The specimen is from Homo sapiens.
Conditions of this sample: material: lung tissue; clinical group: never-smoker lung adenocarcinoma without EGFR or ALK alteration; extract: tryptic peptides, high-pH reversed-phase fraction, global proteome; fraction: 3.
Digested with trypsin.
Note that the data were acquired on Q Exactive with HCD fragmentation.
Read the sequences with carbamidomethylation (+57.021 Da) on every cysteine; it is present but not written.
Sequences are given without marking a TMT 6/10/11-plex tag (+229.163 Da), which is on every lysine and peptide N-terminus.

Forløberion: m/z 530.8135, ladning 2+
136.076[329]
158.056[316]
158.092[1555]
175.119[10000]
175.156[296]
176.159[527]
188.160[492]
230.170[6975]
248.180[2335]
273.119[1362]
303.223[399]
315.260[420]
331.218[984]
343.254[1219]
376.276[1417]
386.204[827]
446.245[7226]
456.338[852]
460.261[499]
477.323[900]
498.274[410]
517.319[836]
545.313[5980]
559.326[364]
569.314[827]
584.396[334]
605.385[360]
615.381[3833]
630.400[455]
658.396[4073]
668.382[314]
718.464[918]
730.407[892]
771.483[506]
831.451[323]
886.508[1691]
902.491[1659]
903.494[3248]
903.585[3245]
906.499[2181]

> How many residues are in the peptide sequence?
7 residues.

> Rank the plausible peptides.
TDVILDR 99%

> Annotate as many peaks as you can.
[(158.09, "y1-NH3"), (175.12, "y1"), (230.17, "intact tag"), (273.12, "y2-NH3"), (303.22, "a1"), (331.22, "b1"), (386.20, "y3-NH3"), (446.25, "b2"), (517.32, "a3"), (545.31, "b3"), (615.38, "y5"), (630.40, "a4"), (658.40, "b4"), (730.41, "y6"), (771.48, "b5"), (886.51, "b6")]

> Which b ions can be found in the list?
b1, b2, b3, b4, b5 and b6.